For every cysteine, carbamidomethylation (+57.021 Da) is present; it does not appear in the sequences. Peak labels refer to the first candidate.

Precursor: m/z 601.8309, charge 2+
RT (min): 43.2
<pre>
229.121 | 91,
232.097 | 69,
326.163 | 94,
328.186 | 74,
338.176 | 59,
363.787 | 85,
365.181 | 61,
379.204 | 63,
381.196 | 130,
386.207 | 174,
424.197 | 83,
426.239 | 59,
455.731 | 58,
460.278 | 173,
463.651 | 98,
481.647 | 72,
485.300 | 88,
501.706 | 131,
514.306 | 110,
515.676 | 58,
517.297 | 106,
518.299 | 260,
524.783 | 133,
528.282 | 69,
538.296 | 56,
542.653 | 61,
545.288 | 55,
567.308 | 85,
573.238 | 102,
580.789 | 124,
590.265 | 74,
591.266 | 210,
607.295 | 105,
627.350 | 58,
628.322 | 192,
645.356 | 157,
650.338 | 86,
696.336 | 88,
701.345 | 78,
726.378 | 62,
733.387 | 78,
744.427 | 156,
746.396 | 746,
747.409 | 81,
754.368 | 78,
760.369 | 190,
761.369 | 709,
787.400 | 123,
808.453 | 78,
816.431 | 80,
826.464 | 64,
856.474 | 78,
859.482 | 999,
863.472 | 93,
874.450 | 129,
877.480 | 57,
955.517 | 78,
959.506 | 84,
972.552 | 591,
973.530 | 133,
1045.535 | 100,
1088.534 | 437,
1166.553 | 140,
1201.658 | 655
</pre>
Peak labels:
460.278,y4
517.297,y5
645.356,y6
746.396,y7
859.482,y8
856.474,b8
627.350,y6-H2O
628.322,y6-NH3
726.378,b7-NH3
Proposed peptide: TELLTQGLEAK
Confidence: 0.99
Modified residues: none
Calculated monoisotopic mass: 1201.6554 Da
Precursor mass error: -6.8 ppm
Explained intensity: 26%
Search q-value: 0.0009
Order not fixed by the main ion series: T1-L3, E9-K11

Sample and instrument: Digestion protease: trypsin. The data come from timsTOF Pro.